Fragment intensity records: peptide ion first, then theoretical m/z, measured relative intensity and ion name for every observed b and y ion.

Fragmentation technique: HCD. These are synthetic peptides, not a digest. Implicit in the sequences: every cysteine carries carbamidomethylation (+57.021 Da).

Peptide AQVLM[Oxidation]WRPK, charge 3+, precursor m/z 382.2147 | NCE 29
423.74;1.00 <y6 2+>|473.27;0.80 <y7 2+>|733.38;0.73 <y5>|
586.35;0.69 <y4>|200.10;0.62 <b2>|367.19;0.43 <y5 2+>|
147.11;0.24 <y1>|400.27;0.24 <y3>|846.47;0.23 <y6>|
244.17;0.20 <y2>|537.30;0.09 <y8 2+>|299.17;0.08 <b3>

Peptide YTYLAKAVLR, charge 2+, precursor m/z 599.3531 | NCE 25
467.30;1.00 <y8 2+>|657.44;0.77 <y6>|517.82;0.50 <y9 2+>|
933.59;0.50 <y8>|586.40;0.45 <y5>|770.52;0.40 <y7>|
458.31;0.28 <y4>|265.12;0.28 <b2>|428.18;0.24 <b3>|
175.12;0.13 <y1>|541.27;0.13 <b4>|612.30;0.12 <b5>|
385.77;0.10 <y7 2+>|387.27;0.07 <y3>|1023.59;0.05 <b9>|
1034.64;0.05 <y9>|811.43;0.05 <b7>|288.20;0.04 <y2>|
910.50;0.03 <b8>|740.40;0.02 <b6>|329.22;0.02 <y6 2+>|
293.71;0.01 <y5 2+>

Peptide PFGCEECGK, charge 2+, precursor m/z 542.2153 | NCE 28
839.30;1.00 <y7>|986.37;0.51 <y8>|245.13;0.31 <b2>|
147.11;0.22 <y1>|493.69;0.13 <y8 2+>|364.16;0.13 <y3>|
782.28;0.12 <y6>|302.15;0.09 <b3>|204.13;0.06 <y2>|
622.25;0.06 <y5>

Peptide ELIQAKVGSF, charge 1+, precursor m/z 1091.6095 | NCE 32
782.48;1.00 <b7>|537.30;0.86 <y5>|555.31;0.56 <b5>|
243.13;0.48 <b2>|608.34;0.36 <y6>|484.28;0.33 <b4>|
356.22;0.28 <b3>|839.50;0.23 <b8>|736.40;0.17 <y7>|
683.41;0.16 <b6>|849.48;0.10 <y8>|926.53;0.09 <b9>

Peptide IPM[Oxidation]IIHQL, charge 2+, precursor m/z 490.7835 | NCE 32
434.24;1.00 <y7 2+>|397.22;0.22 <y3>|770.42;0.16 <y6>|
867.48;0.14 <y7>|471.26;0.13 <b4>|623.39;0.13 <y5>|
358.18;0.12 <b3>|260.16;0.11 <y2>|510.30;0.09 <y4>|
721.41;0.06 <b6>|425.24;0.06 <b7 2+>|211.14;0.05 <b2>|
584.35;0.03 <b5>|132.10;0.03 <y1>|361.21;0.02 <b6 2+>|
385.72;0.01 <y6 2+>|849.47;0.01 <b7>

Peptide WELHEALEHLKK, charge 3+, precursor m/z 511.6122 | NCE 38
275.21;1.00 <y2>|147.11;0.78 <y1>|552.81;0.64 <y9 2+>|
525.35;0.59 <y4>|388.29;0.53 <y3>|316.13;0.46 <b2>|
967.56;0.39 <y8>|838.51;0.33 <y7>|654.39;0.29 <y5>|
263.18;0.29 <y4 2+>|767.48;0.16 <y6>|766.35;0.14 <b6>|
566.27;0.12 <b4>|609.35;0.10 <y10 2+>|695.31;0.08 <b5>|
879.44;0.07 <b7>|1008.48;0.06 <b8>|673.88;0.06 <y11 2+>|
1104.62;0.06 <y9>|348.16;0.04 <b5 2+>|419.76;0.04 <y7 2+>|
573.27;0.03 <b9 2+>|429.21;0.03 <b3>|383.68;0.03 <b6 2+>|
384.24;0.03 <y6 2+>|283.64;0.03 <b4 2+>|484.28;0.03 <y8 2+>|
327.70;0.02 <y5 2+>|693.86;0.01 <b11 2+>|629.81;0.01 <b10 2+>|
1258.62;0.01 <b10>

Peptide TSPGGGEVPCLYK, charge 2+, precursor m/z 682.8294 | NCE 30
588.79;1.00 <y11 2+>|680.34;0.26 <y5>|1079.52;0.19 <y10>|
1022.50;0.11 <y9>|1176.57;0.07 <y11>|779.41;0.07 <y6>|
310.18;0.04 <y2>|965.48;0.04 <y8>|632.31;0.03 <y12 2+>|
189.09;0.03 <b2>|147.11;0.03 <y1>|908.45;0.02 <y7>|
423.26;0.02 <y3>|583.29;0.01 <y4>|400.18;0.01 <b5>|
343.16;0.01 <b4>|685.32;0.01 <b8>